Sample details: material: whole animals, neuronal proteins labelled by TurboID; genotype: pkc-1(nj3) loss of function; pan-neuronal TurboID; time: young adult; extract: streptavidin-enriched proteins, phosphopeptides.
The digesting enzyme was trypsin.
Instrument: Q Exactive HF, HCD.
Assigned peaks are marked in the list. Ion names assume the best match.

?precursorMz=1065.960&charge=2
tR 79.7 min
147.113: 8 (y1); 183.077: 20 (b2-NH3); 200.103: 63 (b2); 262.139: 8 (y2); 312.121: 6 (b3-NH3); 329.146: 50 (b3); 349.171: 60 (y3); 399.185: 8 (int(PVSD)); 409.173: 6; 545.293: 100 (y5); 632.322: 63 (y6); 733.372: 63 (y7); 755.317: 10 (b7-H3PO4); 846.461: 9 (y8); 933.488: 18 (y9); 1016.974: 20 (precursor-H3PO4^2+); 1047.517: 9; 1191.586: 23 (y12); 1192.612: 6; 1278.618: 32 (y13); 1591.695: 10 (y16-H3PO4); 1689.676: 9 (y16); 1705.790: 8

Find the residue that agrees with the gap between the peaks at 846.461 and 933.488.
That is a gap of 87.027, so it matches serine (S) (residue mass 87.032).

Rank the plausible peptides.
#1 AQELS[+79.9663]DESGSNSITSPVSDK (confidence 98%)

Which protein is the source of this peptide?
Kinesin-like protein unc-104 (unc-104, P23678), residues 1378 to 1397.

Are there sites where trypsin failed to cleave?
No.